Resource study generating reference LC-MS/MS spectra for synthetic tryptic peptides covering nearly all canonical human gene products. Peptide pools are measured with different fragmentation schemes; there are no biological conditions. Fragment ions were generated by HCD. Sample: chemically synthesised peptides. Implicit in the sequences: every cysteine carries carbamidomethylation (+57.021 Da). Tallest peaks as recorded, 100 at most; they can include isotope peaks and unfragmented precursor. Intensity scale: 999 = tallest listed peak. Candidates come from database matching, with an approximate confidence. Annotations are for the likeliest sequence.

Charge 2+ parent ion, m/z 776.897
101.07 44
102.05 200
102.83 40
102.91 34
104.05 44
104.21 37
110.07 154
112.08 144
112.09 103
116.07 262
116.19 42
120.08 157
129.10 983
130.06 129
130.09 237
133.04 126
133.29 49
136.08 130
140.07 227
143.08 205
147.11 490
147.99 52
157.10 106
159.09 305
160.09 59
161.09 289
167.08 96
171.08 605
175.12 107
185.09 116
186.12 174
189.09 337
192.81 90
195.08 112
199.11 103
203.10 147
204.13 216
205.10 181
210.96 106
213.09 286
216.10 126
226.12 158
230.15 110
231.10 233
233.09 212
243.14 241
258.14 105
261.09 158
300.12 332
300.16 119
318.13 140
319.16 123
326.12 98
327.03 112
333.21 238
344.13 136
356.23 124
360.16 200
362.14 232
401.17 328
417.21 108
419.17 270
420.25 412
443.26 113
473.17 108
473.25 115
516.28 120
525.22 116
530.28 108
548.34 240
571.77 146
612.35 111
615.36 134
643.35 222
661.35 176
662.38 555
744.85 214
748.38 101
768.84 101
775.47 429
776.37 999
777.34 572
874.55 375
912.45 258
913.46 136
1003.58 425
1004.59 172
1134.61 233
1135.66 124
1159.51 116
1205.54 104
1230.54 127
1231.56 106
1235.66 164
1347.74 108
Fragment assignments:
m/z 147.11: y(1) +K
m/z 333.21: y(3) +SV
m/z 420.25: y(4) +S
m/z 548.34: y(5) +K
m/z 662.38: y(6) +N
m/z 874.55: y(8) +VI
m/z 1003.58: y(9) +E
m/z 1134.61: y(10) +M
m/z 1235.66: y(11) +T
m/z 189.09: b(2) +ST
m/z 318.13: b(3) +E
m/z 419.17: b(4) +T
m/z 129.10: y(1)-H2O
m/z 130.09: y(1)-NH3
m/z 171.08: b(2)-H2O
m/z 300.12: b(3)-H2O
m/z 401.17: b(4)-H2O
m/z 161.09: a(2)
m/z 344.13: int. ETM-H2O
m/z 356.23: int. INK
m/z 360.16: int. MEV
m/z 362.14: int. ETM
m/z 417.21: int. NKSS
m/z 443.26: int. INKS
m/z 102.05: immonium E
m/z 104.05: immonium M
m/z 1004.59: y(9) iso1
Proposed sequence: STETMEVINKSSVK, probability 0.99
Explained intensity: 43%